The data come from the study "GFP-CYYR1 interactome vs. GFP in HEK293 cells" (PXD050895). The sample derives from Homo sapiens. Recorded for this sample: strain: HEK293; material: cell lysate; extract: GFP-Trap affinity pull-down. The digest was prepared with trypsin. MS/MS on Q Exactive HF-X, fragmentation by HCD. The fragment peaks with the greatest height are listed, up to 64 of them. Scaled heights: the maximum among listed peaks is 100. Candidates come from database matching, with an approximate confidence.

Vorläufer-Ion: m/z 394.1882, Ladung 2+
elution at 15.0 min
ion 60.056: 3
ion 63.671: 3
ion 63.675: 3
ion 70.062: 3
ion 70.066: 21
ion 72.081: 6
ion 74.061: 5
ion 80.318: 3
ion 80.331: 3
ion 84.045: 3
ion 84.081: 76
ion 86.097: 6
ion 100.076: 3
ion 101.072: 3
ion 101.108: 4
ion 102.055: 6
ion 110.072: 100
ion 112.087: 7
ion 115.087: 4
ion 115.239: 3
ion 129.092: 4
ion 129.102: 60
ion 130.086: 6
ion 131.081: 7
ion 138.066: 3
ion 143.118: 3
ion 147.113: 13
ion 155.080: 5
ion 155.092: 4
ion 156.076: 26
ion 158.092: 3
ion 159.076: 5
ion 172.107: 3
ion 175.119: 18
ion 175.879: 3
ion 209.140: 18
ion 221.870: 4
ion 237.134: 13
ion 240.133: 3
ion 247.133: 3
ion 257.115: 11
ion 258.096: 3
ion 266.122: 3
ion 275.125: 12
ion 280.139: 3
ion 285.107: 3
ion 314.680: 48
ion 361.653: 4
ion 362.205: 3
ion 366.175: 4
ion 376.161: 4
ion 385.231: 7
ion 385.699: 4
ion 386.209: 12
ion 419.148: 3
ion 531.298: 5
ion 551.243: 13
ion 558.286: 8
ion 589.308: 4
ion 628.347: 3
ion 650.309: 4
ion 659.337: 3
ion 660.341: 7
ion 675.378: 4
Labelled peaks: y1 +R = 175.119, y5 = 551.243, y6 +V = 650.309, b2 +HV = 237.134, y1-NH3 = 158.092, a2 = 209.140, imm(V) = 72.081, imm(H) = 110.072, imm(R-NH3) = 112.087
Putative IDs: {"HVSSSDR": "80%", "none of these": "20%"}